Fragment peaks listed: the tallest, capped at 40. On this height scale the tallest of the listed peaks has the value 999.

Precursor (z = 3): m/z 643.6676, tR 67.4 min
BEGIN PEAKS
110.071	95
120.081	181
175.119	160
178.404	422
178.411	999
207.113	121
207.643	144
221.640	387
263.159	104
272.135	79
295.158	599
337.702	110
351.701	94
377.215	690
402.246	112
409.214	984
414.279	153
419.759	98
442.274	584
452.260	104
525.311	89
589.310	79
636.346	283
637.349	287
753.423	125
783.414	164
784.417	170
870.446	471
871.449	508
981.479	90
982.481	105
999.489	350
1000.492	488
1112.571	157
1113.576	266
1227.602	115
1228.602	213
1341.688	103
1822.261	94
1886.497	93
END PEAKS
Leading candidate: [TMTpro]-HM[Oxidation]LDIESFSFLNR [0.99]
Modifications: a TMTpro tag on the N-terminus and oxidation on M2; Precursor error: +1.2 ppm; Cleavages seen: 10 of 12; Taxon: Homo sapiens; Observed mass: 1927.981 Da; Peptide ends: one end was not made by the enzyme; Residues whose order the peaks leave open: S9-F10, L11-N12
Fragment ions: 110.071 imm(H); 120.081 imm(F); 175.119 y1+; 221.640 b1++; 272.135 y2-NH3+; 295.158 b2++; 351.701 b3++; 402.246 y3+; 409.214 b4++; 414.279 a1+; 442.274 b1+; 525.311 b2-CH4SO+; 589.310 b2+; 636.346 y5+; 753.423 b4-CH4SO+; 783.414 y6+; 870.446 y7+; 871.449 y7+ 13C; 981.479 y8-H2O+; 982.481 y8-H2O+ 13C; 999.489 y8+; 1112.571 y9+; 1227.602 y10+

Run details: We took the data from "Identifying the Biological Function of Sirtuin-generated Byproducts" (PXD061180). Source organism: Homo sapiens. The sample: strain: HCT116; material: cell lysate; extract: soluble fraction after 48-58 °C heat gradient; multiplexed treatments: water control, O-acetyl-ADP-ribose, ADP-ribose, nicotinamide, NAD, AMP (1 mM each). Digestion protease: trypsin. MS2 spectra: HCD, acquired on Orbitrap Fusion Lumos.